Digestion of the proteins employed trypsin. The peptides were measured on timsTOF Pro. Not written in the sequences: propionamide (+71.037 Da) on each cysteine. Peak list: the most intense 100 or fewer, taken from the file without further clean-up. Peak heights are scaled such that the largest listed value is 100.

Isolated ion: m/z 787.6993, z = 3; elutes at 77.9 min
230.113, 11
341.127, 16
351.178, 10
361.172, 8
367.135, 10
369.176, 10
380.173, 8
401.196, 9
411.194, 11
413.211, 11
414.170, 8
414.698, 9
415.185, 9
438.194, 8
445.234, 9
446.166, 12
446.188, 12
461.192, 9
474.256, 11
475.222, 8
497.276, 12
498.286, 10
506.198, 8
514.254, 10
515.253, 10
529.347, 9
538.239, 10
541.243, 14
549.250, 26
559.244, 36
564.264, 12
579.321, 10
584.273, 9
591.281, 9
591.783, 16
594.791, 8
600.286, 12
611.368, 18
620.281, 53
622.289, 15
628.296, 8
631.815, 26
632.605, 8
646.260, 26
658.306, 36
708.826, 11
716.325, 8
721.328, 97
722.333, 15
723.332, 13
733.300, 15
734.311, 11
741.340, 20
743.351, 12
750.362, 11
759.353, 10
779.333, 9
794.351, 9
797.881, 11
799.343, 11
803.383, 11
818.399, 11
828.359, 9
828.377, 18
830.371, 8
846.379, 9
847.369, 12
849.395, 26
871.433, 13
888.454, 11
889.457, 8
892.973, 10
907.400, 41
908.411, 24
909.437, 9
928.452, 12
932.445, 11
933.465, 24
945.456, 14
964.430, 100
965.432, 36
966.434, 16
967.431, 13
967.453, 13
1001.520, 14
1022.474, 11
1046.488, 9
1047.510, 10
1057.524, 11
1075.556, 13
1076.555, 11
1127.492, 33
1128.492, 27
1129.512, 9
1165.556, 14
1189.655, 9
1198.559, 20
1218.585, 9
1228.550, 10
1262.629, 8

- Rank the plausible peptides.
  1) VTSPCCIVTSTYGWTANMER	near certain

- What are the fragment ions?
  549.250 (y4) | 620.281 (y5) | 721.328 (y6) | 361.172 (y6^2) | 907.400 (y7) | 964.430 (y8) | 1127.492 (y9) | 1228.550 (y10) | 708.826 (y12^2) | 559.244 (b5) | 733.300 (b6) | 846.379 (b7) | 945.456 (b8) | 1046.488 (b9) | 541.243 (b5-H2O) | 828.377 (b7-H2O) | 446.166 (int ANME) | 658.306 (int PCCIV) | 759.353 (int PCCIVT) | 722.333 (y6 M+1) | 723.332 (y6 M+2) | 908.411 (y7 M+1) | 965.432 (y8 M+1) | 966.434 (y8 M+2) | 967.431 (y8 M+3) | 1128.492 (y9 M+1)

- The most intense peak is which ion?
  That's y8 at m/z 964.430, in other words the last 8 residues (GWTANMER), charge 1+.

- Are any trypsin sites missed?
  No.